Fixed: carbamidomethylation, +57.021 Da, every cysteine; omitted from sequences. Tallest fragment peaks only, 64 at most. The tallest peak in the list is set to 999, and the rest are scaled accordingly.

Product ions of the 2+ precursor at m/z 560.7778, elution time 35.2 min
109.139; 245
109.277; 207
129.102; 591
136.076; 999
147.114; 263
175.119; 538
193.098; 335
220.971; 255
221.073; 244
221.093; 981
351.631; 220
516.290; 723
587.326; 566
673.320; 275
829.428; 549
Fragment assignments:
175.119: y1+ +R
516.290: y6+
587.326: y7+ +A
829.428: y10+ +GGQ
221.093: b2+ +YG
193.098: a2+
136.076: imm(Y)
Shortlist:
1. YGAGGQAGGGVAR - 90%
Mods: none
Formula: C46H73N17O16
Mass error: -1.0 ppm
Matched intensity: 67%
Backbone bonds with an ion: 5 of 12
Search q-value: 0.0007
From protein: D-amino acid dehydrogenase (dadA, Q7WI07)
Measured neutral mass: 1119.541 Da
Residues the ladder does not order: Y1-G2, G4-Q6, G8-A12

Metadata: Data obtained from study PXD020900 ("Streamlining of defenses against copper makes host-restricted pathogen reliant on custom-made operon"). Sampled organism(s): Bordetella bronchiseptica. Recorded for this sample: material: cells; medium: Stainer-Scholte medium. Cleaved with trypsin. The instrument in this experiment was Q Exactive.